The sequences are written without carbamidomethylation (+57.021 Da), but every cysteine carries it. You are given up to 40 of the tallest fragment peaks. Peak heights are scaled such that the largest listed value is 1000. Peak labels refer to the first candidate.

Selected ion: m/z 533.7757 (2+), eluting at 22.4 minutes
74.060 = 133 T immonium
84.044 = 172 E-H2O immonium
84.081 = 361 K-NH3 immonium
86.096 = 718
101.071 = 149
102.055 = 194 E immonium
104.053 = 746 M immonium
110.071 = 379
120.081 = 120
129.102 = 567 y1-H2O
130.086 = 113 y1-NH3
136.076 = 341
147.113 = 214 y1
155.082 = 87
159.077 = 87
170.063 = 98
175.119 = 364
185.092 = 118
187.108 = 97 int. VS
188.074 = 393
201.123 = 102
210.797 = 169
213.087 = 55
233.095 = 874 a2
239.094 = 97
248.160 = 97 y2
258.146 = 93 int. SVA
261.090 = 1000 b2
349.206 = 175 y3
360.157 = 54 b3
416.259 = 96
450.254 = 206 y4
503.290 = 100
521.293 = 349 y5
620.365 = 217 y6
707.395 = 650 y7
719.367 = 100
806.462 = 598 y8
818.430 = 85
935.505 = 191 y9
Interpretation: MEVSVATTTK, 99%
Mods: none
Chemical formula: C44H79N11O17S
Theoretical neutral mass: 1065.5376 Da
Precursor mass error: -0.7 ppm
Explained intensity: 66%
Backbone bonds with an ion: 9 of 9
Protein: Apolipoprotein B-100 (APOB, P04114)
Residues: 3421-3430
Observed mass: 1065.537 Da
Termini: one end was not made by the enzyme
Order not fixed by the main ion series: none

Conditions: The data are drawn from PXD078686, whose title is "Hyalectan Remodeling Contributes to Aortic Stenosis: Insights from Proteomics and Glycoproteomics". Organism(s): Homo sapiens. Sample conditions: material: aortic valve leaflet; extract: 4 M guanidine hydrochloride extract (core matrisome), deglycosylated. The sample was digested using trypsin. For these measurements the instrument was Q Exactive HF and fragmentation was done by HCD.